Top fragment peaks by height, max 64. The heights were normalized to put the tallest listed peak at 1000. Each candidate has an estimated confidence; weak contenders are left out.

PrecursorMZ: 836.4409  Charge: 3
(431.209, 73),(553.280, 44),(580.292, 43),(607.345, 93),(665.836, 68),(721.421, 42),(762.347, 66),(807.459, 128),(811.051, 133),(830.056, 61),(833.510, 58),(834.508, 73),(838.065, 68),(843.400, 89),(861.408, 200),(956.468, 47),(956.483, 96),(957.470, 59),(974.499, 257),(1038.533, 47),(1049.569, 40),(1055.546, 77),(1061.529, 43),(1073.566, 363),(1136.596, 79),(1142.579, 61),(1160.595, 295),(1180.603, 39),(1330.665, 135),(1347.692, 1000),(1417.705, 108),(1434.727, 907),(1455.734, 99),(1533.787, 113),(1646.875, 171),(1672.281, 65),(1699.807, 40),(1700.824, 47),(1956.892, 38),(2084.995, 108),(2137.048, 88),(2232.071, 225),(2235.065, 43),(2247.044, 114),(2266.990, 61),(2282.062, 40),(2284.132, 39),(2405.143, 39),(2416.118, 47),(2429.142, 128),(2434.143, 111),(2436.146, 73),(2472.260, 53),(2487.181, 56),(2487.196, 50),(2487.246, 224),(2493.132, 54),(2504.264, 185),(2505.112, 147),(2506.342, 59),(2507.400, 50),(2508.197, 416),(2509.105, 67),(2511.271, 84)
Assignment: EFKNENVLVSPNSNQSIFEALK (90%)
Elemental formula: C111H175N29O37 | Theoretical neutral mass: 2506.2704 Da | Intensity explained: 57% | Backbone bonds with an ion: 9 of 21 | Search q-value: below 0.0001 | Measured neutral mass: 2506.301 Da
Explained peaks: 1347.692 [y12], 1434.727 [y13], 1073.566 [b9], 1160.595 [b10], 974.499 [b8], 861.408 [b7], 1646.875 [y15], 1330.665 [y12-NH3], 807.459 [y7], 1533.787 [y14], 1417.705 [y13-NH3], 956.483 [b8-H2O], 607.345 [y5], 843.400 [b7-H2O], 1136.596 [y10], 1055.546 [b9-H2O], 431.209 [b7(2+)], 665.836 [y12-NH3(2+)], 762.347 [b6], 1142.579 [b10-H2O], 957.470 [b8-NH3], 1700.824 [b15], 1049.569 [y9], 1180.603 [y21-H2O(2+)]

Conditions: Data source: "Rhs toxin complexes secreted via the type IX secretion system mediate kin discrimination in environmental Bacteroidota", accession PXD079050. The sample was taken from Chryseobacterium nematophagum. Conditions of this sample: material: culture supernatant (secreted proteins); time: overnight culture; extract: TCA precipitation. Protein digestion was performed with trypsin. Spectra from timsTOF HT.